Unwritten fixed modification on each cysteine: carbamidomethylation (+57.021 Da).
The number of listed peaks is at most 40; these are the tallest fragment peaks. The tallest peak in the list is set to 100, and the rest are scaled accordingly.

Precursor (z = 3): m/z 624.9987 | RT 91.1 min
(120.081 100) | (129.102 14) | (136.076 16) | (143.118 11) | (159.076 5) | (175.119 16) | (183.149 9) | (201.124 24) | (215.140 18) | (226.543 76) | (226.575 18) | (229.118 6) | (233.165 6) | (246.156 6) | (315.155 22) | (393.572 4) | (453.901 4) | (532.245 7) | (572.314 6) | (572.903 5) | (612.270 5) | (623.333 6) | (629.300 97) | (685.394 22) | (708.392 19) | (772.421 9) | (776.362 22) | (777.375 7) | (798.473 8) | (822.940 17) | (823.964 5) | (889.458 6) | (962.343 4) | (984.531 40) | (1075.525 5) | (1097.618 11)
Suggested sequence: KLTDNLLADLFPNNER - very strong
Modifications: none
Error: +0.1 ppm
Share of listed intensity explained: 63%
Backbone bonds with an ion: 8 of 15
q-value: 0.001
Stretches of unproven order: K1-N5, A8-D9, N13-E15
Assigned peaks:
120.081  Imm-F
629.300  y(5)
984.531  b(9)
201.124  internal-DL-CO
776.362  y(6)
685.394  b(6)
315.155  y(5) 2+
215.140  internal-LT
175.119  y(1)
1097.618  b(10)
798.473  b(7)
532.245  y(4)
229.118  internal-DL
572.314  b(5)
889.458  y(7)
1075.525  y(9)
612.270  y(5)-NH3

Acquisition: The sample under study is from Fervidobacterium pennivorans DSM 9078. Protease: trypsin. Measured on Orbitrap Exploris 480.